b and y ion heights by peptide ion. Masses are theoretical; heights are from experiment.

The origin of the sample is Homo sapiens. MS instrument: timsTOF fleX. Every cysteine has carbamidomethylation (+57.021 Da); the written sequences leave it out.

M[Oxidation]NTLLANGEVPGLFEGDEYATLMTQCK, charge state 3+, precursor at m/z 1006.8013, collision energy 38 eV
476.217 83 b4
589.301 34 b5
667.290 100 y5
780.374 69 y6
831.403 31 b8
846.866 61 y14^2+
881.422 55 y7
960.445 22 b9
980.445 86 y17^2+
1059.514 43 b10

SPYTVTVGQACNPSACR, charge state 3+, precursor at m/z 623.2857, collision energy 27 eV
295.639 89 y5^2+
406.187 52 y3
449.203 55 b4
468.195 71 y8^2+
493.219 40 y4
548.271 59 b5
590.271 72 y5
649.319 26 b6
704.314 45 y6
748.388 49 b7
805.409 37 b8
842.383 42 y15^2+
864.345 100 y7
933.468 36 b9
935.382 23 y8
1004.505 66 b10
1063.441 43 y9
1164.535 35 b11
1278.578 31 b12

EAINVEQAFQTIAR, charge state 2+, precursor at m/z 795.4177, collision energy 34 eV
201.087 20 b2
246.156 28 y2
314.171 30 b3
359.240 35 y3
428.214 36 b4
460.288 58 y4
527.282 70 b5
588.346 53 y5
656.325 47 b6
735.415 99 y6
784.384 19 b7
806.452 100 y7
855.421 37 b8
934.510 56 y8
1002.489 15 b9
1063.553 63 y9
1130.548 17 b10
1162.621 32 y10
1231.595 3 b11
1276.664 26 y11

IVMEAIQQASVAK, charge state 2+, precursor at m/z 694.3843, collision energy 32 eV
344.200 100 b3
404.250 39 y4
473.243 47 b4
475.287 32 y5
544.280 40 b5
603.346 75 y6
657.364 82 b6
731.405 41 y7
844.489 37 y8
913.481 61 b8
915.526 36 y9
984.518 44 b9
1044.568 41 y10
1071.550 35 b10
1175.609 27 y11
1241.656 57 b12

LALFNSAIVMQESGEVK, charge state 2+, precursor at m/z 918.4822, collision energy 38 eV
375.224 54 y3
445.281 50 b4
519.277 32 y5
559.324 30 b5
646.356 41 b6
648.320 26 y6
717.393 30 b7
776.378 38 y7
830.477 42 b8
907.419 100 y8
929.545 18 b9
1006.487 37 y9
1119.571 29 y10
1190.609 34 y11
1277.641 12 y12
1391.683 30 y13
1538.752 35 y14

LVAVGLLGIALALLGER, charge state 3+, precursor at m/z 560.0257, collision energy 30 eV
553.371 100 b6
587.351 31 y5
658.388 93 y6
842.509 79 y8
1012.615 58 y10
1125.699 49 y11

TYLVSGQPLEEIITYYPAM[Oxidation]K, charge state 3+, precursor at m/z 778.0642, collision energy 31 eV
378.202 48 b3
462.238 59 y4
501.752 98 y8^2+
622.815 98 y10^2+
625.301 68 y5
749.383 27 b7
788.365 13 y6
889.412 100 y7
1002.496 66 y8
1034.537 65 y18^2+
1115.581 67 y9

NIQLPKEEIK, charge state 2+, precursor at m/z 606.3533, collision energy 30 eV
356.193 100 b3
469.277 79 b4
518.282 12 y4
646.377 68 y5
743.430 58 y6
856.514 70 y7
952.510 54 b8
1065.594 44 b9

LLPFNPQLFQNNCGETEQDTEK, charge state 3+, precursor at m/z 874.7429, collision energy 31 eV
324.228 79 b3
377.203 53 y3
471.297 56 b4
492.230 47 y4
585.340 75 b5
598.740 59 y10^2+
620.289 76 y5
655.762 100 y11^2+
682.392 57 b6
712.783 97 y12^2+
749.331 93 y6
776.813 73 y13^2+
810.451 65 b7
850.347 79 y14^2+
850.379 93 y7
906.889 92 y15^2+
923.535 49 b8
970.918 55 y16^2+
979.421 79 y8
1019.445 63 y17^2+
1036.443 59 y9
1070.603 32 b9
1076.466 77 y18^2+
1196.474 27 y10
1198.527 49 y20^2+
1198.662 35 b10
1310.516 36 y11
1312.705 29 b11
1424.559 65 y12
1426.748 45 b12

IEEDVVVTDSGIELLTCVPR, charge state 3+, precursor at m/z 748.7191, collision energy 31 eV
243.134 68 b2
371.240 29 y3
487.203 58 b4
494.268 42 y8^2+
531.271 22 y4
586.272 92 b5
632.318 100 y5
685.340 75 b6
730.874 45 y13^2+
745.403 93 y6
780.409 61 y14^2+
784.409 72 b7
829.943 55 y15^2+
858.487 42 y7
885.456 22 b8
987.529 25 y8
1001.512 66 y18^2+
1100.613 28 y9
1144.537 18 b11
1157.635 19 y10
1257.621 18 b12
1386.663 18 b13
1499.748 19 b14

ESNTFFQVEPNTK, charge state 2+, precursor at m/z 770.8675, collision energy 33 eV
432.173 100 b4
459.256 28 y4
579.241 42 b5
588.299 12 y5
687.367 80 y6
815.426 63 y7
854.368 46 b7
962.494 59 y8
1109.563 49 y9

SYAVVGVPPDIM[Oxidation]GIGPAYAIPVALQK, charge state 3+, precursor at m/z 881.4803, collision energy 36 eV
421.208 25 b4
520.277 21 b5
577.298 57 b6
614.358 10 y12^2+
655.414 10 y6
676.366 79 b7
768.498 76 y7
839.535 53 y8
984.037 100 y19^2+
985.499 74 b10
1002.598 72 y9
1062.082 47 y21^2+
1111.616 67 y22^2+
1161.151 63 y23^2+
1170.688 38 y11
1196.669 62 y24^2+
1227.710 23 y12
1302.640 71 b13
1415.724 43 b14

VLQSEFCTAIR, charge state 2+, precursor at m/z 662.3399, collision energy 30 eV
341.218 94 b3
460.288 100 y4
620.318 69 y5
767.387 78 y6
896.429 44 y7
983.461 91 y8
1111.520 52 y9